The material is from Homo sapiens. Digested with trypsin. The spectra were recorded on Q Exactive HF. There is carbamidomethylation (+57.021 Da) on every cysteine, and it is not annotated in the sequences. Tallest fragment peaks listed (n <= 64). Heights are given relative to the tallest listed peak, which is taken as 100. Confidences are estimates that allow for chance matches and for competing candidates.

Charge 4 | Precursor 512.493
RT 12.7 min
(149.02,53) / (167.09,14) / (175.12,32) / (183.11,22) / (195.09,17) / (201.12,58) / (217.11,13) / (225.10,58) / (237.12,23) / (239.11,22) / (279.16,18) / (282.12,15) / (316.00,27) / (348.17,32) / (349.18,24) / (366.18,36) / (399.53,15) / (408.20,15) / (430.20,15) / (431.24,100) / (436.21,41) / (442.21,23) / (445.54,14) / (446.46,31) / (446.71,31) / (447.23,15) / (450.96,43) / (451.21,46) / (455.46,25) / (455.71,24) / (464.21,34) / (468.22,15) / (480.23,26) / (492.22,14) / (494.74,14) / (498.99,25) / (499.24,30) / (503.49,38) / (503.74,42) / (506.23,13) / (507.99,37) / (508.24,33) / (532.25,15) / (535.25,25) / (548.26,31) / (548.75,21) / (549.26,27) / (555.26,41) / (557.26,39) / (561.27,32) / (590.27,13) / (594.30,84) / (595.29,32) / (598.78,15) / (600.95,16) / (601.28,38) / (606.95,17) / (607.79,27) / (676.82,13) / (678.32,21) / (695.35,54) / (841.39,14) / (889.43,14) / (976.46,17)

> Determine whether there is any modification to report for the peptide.
Negative.

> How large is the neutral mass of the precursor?
2045.943 Da; that is (m/z − 1.00728) times 4.

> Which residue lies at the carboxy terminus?
R, arginine.

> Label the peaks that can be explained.
- 167.09: internal GH-CO
- 175.12: y1
- 195.09: internal GH
- 201.12: a2
- 225.10: internal HS
- 239.11: internal HT
- 282.12: internal HSG
- 348.17: b3-H2O
- 366.18: b3
- 408.20: b8-H2O++
- 431.24: y4
- 451.21: y12+++
- 455.46: y17++++
- 455.71: y17++++ 13C
- 480.23: y13+++
- 492.22: b5-H2O
- 507.99: precursor-H2O++++
- 508.24: precursor-H2O++++ 13C
- 532.25: y15+++
- 548.26: y10-H2O++
- 548.75: y10-NH3++
- 549.26: y10-NH3++ 13C
- 557.26: y10++
- 561.27: y16+++
- 594.30: y5
- 598.78: y11-H2O++
- 606.95: y17+++
- 607.79: y11++
- 676.82: b13++
- 678.32: b7-H2O
- 695.35: y6
- 841.39: y16++
- 889.43: y8
- 976.46: y9

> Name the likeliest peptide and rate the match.
EVHSGVSHTHSGHTYGQAR
Assignment confidence: secure, 99%
Not ruled out: nothing close